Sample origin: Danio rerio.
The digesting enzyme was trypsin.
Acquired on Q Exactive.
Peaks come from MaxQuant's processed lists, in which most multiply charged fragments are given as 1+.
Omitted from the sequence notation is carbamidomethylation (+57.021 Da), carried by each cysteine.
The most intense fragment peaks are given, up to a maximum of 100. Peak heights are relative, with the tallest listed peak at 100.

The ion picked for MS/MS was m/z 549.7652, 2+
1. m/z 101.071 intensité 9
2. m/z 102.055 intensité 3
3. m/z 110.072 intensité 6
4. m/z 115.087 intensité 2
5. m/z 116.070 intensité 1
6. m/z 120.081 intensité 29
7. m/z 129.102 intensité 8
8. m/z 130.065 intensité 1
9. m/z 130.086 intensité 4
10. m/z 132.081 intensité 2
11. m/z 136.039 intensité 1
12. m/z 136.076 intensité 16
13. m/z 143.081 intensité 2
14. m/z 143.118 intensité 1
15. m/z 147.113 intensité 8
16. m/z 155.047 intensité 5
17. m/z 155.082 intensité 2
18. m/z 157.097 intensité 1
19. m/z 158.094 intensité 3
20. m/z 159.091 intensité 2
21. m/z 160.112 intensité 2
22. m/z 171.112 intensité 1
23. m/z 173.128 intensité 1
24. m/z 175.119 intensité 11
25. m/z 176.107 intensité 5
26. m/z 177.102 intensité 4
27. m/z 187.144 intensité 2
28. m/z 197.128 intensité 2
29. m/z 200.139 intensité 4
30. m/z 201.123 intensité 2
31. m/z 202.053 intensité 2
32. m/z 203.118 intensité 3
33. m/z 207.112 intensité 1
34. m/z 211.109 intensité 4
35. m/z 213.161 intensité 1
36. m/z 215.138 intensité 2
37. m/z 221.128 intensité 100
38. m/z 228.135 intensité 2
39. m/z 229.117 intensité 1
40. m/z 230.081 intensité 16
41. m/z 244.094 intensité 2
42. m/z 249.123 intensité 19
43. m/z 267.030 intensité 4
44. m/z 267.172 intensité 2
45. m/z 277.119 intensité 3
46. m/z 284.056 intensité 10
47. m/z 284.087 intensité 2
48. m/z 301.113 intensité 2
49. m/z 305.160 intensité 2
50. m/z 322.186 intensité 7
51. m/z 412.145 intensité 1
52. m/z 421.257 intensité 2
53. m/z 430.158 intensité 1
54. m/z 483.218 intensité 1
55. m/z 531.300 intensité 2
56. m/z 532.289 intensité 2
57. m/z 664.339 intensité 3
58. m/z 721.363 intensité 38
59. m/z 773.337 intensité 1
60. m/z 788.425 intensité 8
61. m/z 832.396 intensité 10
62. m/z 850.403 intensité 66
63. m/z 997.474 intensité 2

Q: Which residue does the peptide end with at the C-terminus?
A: Arginine, R.

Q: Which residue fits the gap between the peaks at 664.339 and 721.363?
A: The separation is 57.024, consistent with glycine (G) at residue mass 57.021.

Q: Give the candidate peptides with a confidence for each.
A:
1. TFEGDQVFR [99%]

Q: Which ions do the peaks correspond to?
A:
101.071  imm. Q
102.055  imm. E
120.081  imm. F
158.094  y1-NH3
175.119  y1
200.139  int(QV-CO)
221.128  a2
228.135  int(QV)
244.094  int(DQ)
249.123  b2
277.119  int(FE)
301.113  int(GDQ)
305.160  y2-NH3
322.186  y2
421.257  y3
430.158  int(EGDQ)
531.300  y4-H2O
532.289  y4-NH3
664.339  y5
721.363  y6
832.396  y7-H2O
850.403  y7
997.474  y8

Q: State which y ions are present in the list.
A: y1, y2, y3, y5, y6, y7 and y8.

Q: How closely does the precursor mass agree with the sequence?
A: theoretical_mz=549.7644; error=+1.5 ppm.

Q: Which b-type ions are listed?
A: b2.

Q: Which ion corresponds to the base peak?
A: Peak m/z 221.128 -> a2: the first 2 residues (TF), charge 1+, minus CO.